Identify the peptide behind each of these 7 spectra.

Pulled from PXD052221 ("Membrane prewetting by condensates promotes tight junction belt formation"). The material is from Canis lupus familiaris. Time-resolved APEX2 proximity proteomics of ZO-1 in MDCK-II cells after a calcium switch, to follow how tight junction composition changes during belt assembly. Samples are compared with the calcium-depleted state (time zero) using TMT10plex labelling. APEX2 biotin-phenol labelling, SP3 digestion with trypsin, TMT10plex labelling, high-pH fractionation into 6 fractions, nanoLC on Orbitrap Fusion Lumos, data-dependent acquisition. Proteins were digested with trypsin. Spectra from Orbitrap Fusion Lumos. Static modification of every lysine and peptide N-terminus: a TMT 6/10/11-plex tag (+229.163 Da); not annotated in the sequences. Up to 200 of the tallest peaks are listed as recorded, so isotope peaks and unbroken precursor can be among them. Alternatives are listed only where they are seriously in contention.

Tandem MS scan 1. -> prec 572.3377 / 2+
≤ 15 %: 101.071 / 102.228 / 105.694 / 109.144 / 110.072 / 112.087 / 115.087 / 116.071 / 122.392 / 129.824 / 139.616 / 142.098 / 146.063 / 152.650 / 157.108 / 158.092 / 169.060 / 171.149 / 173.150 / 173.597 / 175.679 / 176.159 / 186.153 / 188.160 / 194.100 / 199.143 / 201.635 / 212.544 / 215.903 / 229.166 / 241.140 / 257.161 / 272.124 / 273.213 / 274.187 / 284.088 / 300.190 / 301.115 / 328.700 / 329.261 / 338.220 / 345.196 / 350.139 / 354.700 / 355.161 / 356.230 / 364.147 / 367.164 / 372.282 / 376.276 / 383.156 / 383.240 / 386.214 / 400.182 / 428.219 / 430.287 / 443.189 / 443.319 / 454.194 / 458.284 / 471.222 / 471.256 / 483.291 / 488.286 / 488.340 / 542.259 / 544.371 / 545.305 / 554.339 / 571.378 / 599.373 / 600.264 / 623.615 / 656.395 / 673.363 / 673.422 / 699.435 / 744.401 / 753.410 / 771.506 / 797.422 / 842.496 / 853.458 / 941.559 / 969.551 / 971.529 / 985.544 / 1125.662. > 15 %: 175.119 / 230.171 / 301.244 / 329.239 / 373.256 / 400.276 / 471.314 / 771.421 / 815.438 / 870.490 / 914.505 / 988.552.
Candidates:
1. VAAQGDVVR: very high, 99%
Error: -0.2 ppm; Cleavages seen: 8 of 8; Order not fixed by the main ion series: none
Peaks accounted for: Imm-Q 101.071, Imm-R-NH3 112.087, y1-H2O 157.108, y1-NH3 158.092, int. VV-CO 171.149, y1 175.119, int. VV 199.143, tag ion 230.171, y2-NH3 257.161, int. GDV 272.124, y2 274.187, int. QGD 301.115, a1 301.244, b1 329.239, y3-NH3 356.230, a2 372.282, y3 373.256, int. QGDV 400.182, b2 400.276, a3 443.319, y4-NH3 471.256, b3 471.314, y4 488.286, y5 545.305, a4 571.378, b4 599.373, b5 656.395, y6 673.363, y7 744.401, b6-H2O 753.410, b6 771.421, y8-H2O 797.422, y8 815.438, a7 842.496, b7-NH3 853.458, b7 870.490, a8 941.559, b8 969.551

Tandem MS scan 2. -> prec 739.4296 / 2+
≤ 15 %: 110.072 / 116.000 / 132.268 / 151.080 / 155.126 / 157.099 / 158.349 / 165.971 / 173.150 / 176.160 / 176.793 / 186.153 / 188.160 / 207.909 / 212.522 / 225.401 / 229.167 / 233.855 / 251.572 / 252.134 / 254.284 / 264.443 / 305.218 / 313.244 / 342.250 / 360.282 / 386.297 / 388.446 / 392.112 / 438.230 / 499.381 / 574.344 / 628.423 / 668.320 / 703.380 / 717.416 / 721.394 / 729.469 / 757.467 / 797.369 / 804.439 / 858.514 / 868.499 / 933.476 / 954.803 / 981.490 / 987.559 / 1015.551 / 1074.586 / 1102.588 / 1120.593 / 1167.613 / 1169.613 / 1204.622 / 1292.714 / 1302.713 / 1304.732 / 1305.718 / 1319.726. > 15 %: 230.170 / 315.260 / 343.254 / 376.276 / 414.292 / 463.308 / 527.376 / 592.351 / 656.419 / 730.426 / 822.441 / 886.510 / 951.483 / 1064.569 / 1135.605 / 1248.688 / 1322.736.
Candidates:
1. LALETEESK: very high, 99%
Error: +0.4 ppm; Cleavages seen: 8 of 8; Order not fixed by the main ion series: none
Peaks accounted for: tag ion 230.170, a1 315.260, b1 343.254, y1 376.276, a2 386.297, b2 414.292, y2 463.308, a3 499.381, b3 527.376, y3-H2O 574.344, y3 592.351, a4 628.423, b4 656.419, y4-H2O 703.380, y4 721.394, a5 729.469, precursor-H2O++ 730.426, b5 757.467, y5 822.441, a6 858.514, b6-H2O 868.499, b6 886.510, y6-H2O 933.476, y6 951.483, a7 987.559, b7 1015.551, y7 1064.569, a8 1074.586, b8 1102.588, y8 1135.605

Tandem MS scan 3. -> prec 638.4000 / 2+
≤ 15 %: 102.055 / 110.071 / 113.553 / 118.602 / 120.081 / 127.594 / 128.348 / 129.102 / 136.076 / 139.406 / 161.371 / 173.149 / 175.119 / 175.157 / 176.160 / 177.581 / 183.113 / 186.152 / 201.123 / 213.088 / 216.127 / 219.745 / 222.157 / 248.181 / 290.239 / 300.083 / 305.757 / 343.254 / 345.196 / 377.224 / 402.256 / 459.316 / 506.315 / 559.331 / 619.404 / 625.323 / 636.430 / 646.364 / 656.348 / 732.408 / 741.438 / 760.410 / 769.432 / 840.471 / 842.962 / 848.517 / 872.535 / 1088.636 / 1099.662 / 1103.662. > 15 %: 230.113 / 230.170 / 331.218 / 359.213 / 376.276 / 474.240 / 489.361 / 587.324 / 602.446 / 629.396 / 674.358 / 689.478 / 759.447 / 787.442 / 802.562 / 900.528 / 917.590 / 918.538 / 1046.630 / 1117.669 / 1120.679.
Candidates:
1. EDLSLLK: very high, 99%
Error: +0.2 ppm; Cleavages seen: 6 of 6; Order not fixed by the main ion series: none
Peaks accounted for: Imm-E 102.055, int. LS-H2O 183.113, int. LS 201.123, tag ion 230.170, a1 331.218, b1 359.213, y1 376.276, b2 474.240, y2 489.361, a3 559.331, b3 587.324, y3 602.446, precursor-H2O++ 629.396, a4 646.364, b4-H2O 656.348, b4 674.358, y4 689.478, a5 759.447, b5-H2O 769.432, b5 787.442, y5 802.562, a6 872.535, b6 900.528, y6 917.590

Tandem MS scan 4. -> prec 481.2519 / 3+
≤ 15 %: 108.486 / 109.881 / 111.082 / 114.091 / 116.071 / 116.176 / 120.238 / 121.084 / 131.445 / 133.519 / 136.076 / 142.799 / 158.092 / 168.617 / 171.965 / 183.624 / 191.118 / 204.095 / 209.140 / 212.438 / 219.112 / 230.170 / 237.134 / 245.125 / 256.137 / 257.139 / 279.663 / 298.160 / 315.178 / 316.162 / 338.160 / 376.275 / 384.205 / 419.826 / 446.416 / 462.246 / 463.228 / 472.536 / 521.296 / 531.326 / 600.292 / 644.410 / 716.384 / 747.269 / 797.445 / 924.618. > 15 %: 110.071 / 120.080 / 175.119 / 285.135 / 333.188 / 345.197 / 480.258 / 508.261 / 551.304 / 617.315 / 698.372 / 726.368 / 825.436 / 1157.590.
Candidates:
1. DYAFVHFASR: very high, 99%
Error: -1.0 ppm; Cleavages seen: 6 of 9; Order not fixed by the main ion series: A3-F4, H6-F7, A8-S9
Peaks accounted for: Imm-H 110.071, Imm-F 120.080, Imm-F 13C 121.084, Imm-Y 136.076, y1-NH3 158.092, y1 175.119, int. AF-CO 191.118, int. VH-CO 209.140, int. AF 219.112, tag ion 230.170, int. VH 237.134, y2-NH3 245.125, int. HF-CO 257.139, int. HF 285.135, y3-H2O 315.178, y3-NH3 316.162, y3 333.188, b1 345.197, int. FVH 384.205, y4-H2O 462.246, y4-NH3 463.228, b2 508.261, a3 551.304, y5-NH3 600.292, y5 617.315, y6-H2O 698.372, y6 716.384, b4 726.368, a5 797.445, b5 825.436

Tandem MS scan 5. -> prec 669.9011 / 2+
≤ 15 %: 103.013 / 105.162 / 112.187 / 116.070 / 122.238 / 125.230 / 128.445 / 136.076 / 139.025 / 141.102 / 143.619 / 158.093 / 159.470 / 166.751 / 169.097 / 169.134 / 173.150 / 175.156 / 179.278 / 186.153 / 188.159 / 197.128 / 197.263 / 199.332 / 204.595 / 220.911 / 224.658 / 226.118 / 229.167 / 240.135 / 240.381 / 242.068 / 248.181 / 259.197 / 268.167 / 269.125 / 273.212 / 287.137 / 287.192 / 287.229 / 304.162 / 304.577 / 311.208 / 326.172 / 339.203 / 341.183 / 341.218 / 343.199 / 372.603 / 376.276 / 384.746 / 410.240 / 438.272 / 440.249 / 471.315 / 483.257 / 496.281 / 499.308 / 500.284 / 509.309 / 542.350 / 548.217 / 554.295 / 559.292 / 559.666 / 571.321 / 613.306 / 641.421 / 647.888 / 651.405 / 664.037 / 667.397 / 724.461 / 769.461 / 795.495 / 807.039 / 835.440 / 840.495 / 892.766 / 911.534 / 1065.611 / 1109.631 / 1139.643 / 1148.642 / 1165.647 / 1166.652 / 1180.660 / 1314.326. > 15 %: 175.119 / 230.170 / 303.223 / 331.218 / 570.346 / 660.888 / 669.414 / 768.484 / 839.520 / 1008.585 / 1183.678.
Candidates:
1. TPAAVVAPVER: very high, 99%
Error: +0.5 ppm; Cleavages seen: 8 of 10; Order not fixed by the main ion series: P8-V9
Peaks accounted for: int. PA-CO 141.102, y1-NH3 158.093, int. PA 169.097, int. PV-CO 169.134, y1 175.119, int. PV 197.128, tag ion 230.170, int. PAA 240.135, int. VAP 268.167, y2-NH3 287.137, a1 303.223, y2 304.162, int. PVE 326.172, b1 331.218, int. PAAV 339.203, int. AAVV 341.218, int. PAAVV 438.272, a3 471.315, y4-NH3 483.257, y10-NH3++ 496.281, b3 499.308, y4 500.284, int. PAAVVA 509.309, a4 542.350, y5-NH3 554.295, b4 570.346, y5 571.321, b5-H2O 651.405, b6 768.484, y7 769.461, b7 839.520, y8 840.495, y9 911.534, y10 1008.585

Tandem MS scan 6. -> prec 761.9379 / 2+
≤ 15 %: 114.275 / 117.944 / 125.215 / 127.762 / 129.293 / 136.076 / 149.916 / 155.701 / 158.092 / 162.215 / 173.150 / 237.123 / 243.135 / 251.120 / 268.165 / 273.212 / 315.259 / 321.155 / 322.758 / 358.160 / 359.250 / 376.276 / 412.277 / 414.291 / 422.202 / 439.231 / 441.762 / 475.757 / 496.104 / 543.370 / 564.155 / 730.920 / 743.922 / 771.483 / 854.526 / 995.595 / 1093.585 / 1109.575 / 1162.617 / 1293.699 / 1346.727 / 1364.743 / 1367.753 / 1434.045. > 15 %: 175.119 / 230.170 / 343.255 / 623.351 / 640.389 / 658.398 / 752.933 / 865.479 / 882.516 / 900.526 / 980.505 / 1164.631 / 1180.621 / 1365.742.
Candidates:
1. LSLDIEIATYR: very high, 99%
Error: +0.5 ppm; Cleavages seen: 8 of 10; Order not fixed by the main ion series: I7-A8, T9-Y10
Peaks accounted for: Imm-Y 136.076, y1-NH3 158.092, y1 175.119, tag ion 230.170, int. IE 243.135, a1 315.259, y2-NH3 321.155, b1 343.255, int. DIE 358.160, b2-H2O 412.277, y3-NH3 422.202, y3 439.231, b3 543.370, y5 623.351, b4-H2O 640.389, b4 658.398, precursor-H2O++ 752.933, b5 771.483, y7 865.479, b6-H2O 882.516, b6 900.526, y8 980.505, b7-H2O 995.595, y9 1093.585, y10-H2O 1162.617, y10 1180.621

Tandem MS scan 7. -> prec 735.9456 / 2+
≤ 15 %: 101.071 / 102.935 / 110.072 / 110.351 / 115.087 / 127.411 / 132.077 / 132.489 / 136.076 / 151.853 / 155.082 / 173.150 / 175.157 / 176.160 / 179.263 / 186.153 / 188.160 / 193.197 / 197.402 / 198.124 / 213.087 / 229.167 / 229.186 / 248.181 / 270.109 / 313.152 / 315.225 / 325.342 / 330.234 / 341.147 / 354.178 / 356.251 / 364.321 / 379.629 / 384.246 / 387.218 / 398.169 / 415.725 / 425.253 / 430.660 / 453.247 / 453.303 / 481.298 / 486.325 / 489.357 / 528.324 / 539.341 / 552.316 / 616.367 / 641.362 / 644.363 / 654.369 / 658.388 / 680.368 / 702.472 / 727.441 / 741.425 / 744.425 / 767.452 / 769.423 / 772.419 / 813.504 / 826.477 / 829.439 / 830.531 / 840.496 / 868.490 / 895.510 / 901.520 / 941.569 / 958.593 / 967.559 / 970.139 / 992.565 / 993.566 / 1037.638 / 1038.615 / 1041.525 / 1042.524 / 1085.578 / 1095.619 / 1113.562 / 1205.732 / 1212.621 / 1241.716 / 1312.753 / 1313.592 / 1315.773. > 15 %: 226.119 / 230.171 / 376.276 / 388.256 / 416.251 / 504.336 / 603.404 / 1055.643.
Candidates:
1. WPQQVVQK: very high, 99%
Error: +0.4 ppm; Cleavages seen: 7 of 7; Order not fixed by the main ion series: none
Peaks accounted for: Imm-Q 101.071, int. PQ-CO 198.124, int. PQ 226.119, tag ion 230.171, int. PQQ 354.178, y1 376.276, a1 388.256, b1 416.251, int. PQQV 453.247, y2-H2O 486.325, y2 504.336, y7++ 528.324, int. PQQVV 552.316, y3 603.404, b3 641.362, y4 702.472, precursor-NH3++ 727.441, a4 741.425, b4 769.423, y5-NH3 813.504, y5 830.531, a5 840.496, b5 868.490, y6-NH3 941.569, y6 958.593, b6 967.559, y7-NH3 1038.615, y7 1055.643, b7 1095.619